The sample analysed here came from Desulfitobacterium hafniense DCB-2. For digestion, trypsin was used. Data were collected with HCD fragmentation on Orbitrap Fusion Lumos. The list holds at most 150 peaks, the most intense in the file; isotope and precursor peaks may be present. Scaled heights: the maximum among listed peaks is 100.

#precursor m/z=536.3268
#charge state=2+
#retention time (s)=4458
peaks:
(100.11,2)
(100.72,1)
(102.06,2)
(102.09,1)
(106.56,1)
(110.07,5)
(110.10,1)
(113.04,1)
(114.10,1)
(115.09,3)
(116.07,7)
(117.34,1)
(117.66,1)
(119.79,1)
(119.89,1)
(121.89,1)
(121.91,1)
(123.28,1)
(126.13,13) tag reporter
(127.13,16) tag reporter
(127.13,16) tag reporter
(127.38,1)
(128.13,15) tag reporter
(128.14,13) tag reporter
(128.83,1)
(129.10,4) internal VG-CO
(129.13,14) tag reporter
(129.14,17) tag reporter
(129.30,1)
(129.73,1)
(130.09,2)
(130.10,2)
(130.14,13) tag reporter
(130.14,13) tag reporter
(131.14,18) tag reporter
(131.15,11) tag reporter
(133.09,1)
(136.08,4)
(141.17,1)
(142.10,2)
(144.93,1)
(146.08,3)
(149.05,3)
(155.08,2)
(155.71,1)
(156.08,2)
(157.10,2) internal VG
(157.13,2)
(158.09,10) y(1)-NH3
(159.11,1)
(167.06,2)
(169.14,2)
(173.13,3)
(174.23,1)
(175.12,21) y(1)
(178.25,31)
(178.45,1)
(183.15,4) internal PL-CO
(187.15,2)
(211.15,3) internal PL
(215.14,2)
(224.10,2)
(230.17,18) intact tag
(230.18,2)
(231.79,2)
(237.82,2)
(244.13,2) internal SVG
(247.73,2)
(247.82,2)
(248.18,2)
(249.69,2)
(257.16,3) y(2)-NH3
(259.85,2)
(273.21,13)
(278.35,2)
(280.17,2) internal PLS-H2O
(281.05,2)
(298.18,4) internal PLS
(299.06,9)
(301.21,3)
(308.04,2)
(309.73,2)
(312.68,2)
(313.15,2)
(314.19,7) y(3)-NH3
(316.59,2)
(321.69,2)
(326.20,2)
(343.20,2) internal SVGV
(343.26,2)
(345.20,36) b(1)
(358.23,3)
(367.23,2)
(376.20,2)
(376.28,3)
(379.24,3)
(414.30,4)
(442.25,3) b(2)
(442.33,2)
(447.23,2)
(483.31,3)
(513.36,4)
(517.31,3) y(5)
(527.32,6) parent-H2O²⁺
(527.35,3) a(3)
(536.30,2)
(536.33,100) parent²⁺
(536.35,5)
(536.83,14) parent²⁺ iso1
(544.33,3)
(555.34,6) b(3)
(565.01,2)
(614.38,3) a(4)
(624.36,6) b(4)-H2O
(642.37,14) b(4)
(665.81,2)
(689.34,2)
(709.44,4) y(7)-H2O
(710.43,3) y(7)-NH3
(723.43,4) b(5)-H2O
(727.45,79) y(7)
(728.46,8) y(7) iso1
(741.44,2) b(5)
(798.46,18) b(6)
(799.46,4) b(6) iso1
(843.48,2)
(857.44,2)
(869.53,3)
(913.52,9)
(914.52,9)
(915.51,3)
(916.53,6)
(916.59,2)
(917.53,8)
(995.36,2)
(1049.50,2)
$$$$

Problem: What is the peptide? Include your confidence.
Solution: (tmt)-DPLSVGVR, confident, 99%

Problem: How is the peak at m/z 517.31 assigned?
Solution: m/z 517.31 is y(5): the last 5 residues (SVGVR), charge 1+.

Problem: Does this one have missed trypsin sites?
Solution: No missed sites.

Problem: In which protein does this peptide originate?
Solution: Peptidase C14, ICE, catalytic subunit p20, active site (Dhaf_4147, B8FTR3), residues 138 to 145.